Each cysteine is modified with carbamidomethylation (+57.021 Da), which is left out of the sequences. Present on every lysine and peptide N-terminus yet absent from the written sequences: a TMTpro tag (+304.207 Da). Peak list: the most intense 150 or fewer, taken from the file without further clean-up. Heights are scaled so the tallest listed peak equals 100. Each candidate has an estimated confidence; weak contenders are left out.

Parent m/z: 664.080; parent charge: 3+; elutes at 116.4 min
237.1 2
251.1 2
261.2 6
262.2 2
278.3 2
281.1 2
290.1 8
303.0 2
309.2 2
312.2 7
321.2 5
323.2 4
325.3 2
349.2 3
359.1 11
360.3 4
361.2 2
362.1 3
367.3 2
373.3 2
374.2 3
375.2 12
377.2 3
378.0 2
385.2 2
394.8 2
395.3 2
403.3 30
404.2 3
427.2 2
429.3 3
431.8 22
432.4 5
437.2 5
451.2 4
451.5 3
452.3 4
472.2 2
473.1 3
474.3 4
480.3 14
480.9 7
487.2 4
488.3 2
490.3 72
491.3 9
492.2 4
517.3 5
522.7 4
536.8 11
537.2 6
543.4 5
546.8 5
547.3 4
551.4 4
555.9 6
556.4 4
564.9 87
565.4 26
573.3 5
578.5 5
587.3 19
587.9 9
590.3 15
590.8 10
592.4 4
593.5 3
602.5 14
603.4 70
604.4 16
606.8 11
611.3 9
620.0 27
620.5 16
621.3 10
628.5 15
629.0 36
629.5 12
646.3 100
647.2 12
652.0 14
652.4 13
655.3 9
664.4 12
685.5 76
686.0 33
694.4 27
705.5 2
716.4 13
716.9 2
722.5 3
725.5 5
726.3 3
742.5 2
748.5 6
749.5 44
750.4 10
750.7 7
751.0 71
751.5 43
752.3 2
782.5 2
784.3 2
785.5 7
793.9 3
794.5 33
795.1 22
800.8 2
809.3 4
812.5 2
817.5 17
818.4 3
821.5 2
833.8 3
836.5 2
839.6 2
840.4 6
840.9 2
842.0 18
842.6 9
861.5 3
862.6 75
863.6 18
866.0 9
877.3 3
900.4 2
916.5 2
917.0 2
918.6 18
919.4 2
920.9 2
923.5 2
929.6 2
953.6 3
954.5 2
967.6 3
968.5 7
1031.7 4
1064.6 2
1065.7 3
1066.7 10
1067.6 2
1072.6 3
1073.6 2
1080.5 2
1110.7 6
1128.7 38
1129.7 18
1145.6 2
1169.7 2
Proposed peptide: LALFLPITTLLSIDR (confidence 99%)
Elemental formula: C88[13C]7H161N19[15N]2O24 | Calculated monoisotopic mass: 1989.2199 Da | Matched intensity: 52% | Bonds covered: 11 of 14 | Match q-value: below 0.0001 | Protein match: non-specific serine/threonine protein kinase (KY5_2389c, A0A291Q7F2) | Protein's organism: Streptomyces formicae | Residues the ladder does not order: L1-L3, D14-R15
Peak identities:
y2: 290.1
y3: 403.3
y3 13C: 404.2
y4: 490.3
y4 13C: 491.3
b7(2+): 536.8
y10(2+): 564.9
b8(2+): 587.3
b3: 602.5
y5: 603.4
y5 13C: 604.4
b9-H2O(2+): 629.0
b10-H2O(2+): 685.5
b10(2+): 694.4
y6: 716.4
b4: 749.5
b4 13C: 750.4
b11(2+): 751.0
b12(2+): 794.5
y7: 817.5
y7 13C: 818.4
b13-H2O(2+): 842.0
b5: 862.6
b5 13C: 863.6
y8: 918.6
y8 13C: 919.4
y9: 1031.7
y10: 1128.7
y10 13C: 1129.7

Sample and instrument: Source species: Streptomyces formicae. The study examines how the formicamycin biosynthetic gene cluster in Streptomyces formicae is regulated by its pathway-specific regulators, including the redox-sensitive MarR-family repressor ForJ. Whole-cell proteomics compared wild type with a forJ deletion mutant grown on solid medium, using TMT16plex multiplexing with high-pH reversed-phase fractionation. The sample: material: whole-cell biomass; medium: SFM agar; time: 5 days growth. Peptides were generated by digestion with trypsin. MS instrument: Orbitrap Eclipse | fragmentation: CID. Expect fragment mass errors of up to 0.5 m/z.